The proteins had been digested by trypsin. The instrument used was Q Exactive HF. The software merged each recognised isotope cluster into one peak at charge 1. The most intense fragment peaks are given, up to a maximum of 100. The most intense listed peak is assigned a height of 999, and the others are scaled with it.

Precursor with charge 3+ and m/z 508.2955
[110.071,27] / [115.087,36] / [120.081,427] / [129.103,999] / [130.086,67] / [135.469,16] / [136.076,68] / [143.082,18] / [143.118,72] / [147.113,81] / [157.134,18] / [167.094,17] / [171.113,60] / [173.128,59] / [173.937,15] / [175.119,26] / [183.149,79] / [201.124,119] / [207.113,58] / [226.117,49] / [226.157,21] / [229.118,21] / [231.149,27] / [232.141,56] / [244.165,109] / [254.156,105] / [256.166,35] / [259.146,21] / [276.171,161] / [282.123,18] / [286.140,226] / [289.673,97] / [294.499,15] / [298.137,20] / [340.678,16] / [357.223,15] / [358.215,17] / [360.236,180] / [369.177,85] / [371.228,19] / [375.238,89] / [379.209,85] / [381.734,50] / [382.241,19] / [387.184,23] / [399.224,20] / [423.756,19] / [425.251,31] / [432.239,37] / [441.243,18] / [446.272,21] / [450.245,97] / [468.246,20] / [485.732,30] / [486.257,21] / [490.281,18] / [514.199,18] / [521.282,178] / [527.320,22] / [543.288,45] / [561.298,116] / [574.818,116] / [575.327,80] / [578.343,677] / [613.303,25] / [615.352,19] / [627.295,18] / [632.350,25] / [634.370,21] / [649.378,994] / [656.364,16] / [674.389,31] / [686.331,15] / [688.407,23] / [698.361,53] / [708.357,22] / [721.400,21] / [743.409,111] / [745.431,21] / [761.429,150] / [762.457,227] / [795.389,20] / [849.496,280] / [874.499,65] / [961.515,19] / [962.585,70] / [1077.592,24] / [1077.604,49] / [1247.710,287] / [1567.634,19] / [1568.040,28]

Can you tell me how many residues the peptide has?
Peptide length = 14 residues.

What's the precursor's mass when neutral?
1521.865 Da, from (m/z − 1.00728) × 3.

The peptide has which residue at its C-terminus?
Residue: lysine (K).

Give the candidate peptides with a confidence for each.
FKVADLSLAAFGRK
ID confidence: near certain

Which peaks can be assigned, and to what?
129.103  y1-H2O
649.378  y6
578.343  y5
120.081  imm F
1247.710  y12
849.496  y8
762.457  y7
286.140  int. VAD
360.236  y3
276.171  b2
761.429  b7
201.124  int. LS
574.818  y11++
561.298  b5
743.409  b7-H2O
254.156  y4++
289.673  y5++
375.238  b3
147.113  y1
143.118  int. VA-CO
962.585  y9
130.086  y1-NH3
874.499  b8
171.113  int. VA
173.128  int. LS-CO
381.734  y7++
1077.604  y10
543.288  b5-H2O
432.239  int. AFGR
115.087  int. AA-CO
256.166  int. LAA
425.251  y8++
674.389  b6
632.350  y6-NH3
688.407  y13++
745.431  y7-NH3
446.272  b4
229.118  int. DL
259.146  b2-NH3
399.224  int. VADL
615.352  y12-H2O++
143.082  int. AA
490.281  y4-NH3
358.215  b3-NH3
357.223  b3-H2O